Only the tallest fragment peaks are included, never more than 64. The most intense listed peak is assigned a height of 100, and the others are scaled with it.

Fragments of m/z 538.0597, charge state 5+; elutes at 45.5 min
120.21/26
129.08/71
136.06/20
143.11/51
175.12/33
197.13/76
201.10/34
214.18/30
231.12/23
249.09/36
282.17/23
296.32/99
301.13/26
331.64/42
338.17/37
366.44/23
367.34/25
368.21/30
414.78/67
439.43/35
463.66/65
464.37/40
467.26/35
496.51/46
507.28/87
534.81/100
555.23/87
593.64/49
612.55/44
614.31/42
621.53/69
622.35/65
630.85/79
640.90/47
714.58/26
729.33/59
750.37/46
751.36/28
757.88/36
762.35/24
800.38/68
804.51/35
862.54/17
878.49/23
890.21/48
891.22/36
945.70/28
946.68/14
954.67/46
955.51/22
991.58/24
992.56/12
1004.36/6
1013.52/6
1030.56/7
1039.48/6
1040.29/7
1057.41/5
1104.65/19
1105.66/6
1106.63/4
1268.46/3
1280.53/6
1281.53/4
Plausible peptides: {"QLTEHAVEGDCDFHILKQDGQFR": "confident"}
Modified residues: none; Mass error: +0.6 ppm; Bonds covered: 12 of 22
Fragment ions:
534.81: p-H2O⁵⁺
507.28: y4
621.53: y10²⁺
463.66: y11³⁺
593.64: y15³⁺
890.21: y15²⁺
954.67: y16²⁺
750.37: y6
175.12: y1
214.18: a2
751.36: y6+i
945.70: y16-H2O²⁺
120.21: Imm-F
714.58: b13-H2O²⁺
991.58: y8
762.35: b7-NH3
878.49: y7
1104.65: y9
992.56: y8+i
1030.56: y18-H2O²⁺
1004.36: y17²⁺
1280.53: b12-H2O
1105.66: y9+i
1039.48: y18²⁺

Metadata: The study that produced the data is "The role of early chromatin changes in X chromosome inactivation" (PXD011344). The sample was sourced from Mus musculus. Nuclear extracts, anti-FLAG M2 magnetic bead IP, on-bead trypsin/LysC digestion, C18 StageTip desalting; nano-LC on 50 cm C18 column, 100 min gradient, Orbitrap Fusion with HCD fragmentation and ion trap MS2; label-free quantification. Sample conditions: strain: TX1072 female embryonic stem cell line or derived clone; material: embryonic stem cell nuclear extract; extract: anti-FLAG immunoprecipitation, on-bead digest. Protease for the digest: trypsin. Instrument = Orbitrap Fusion; fragmentation = HCD. Fragments were measured at unit resolution, so match them within 0.5 m/z.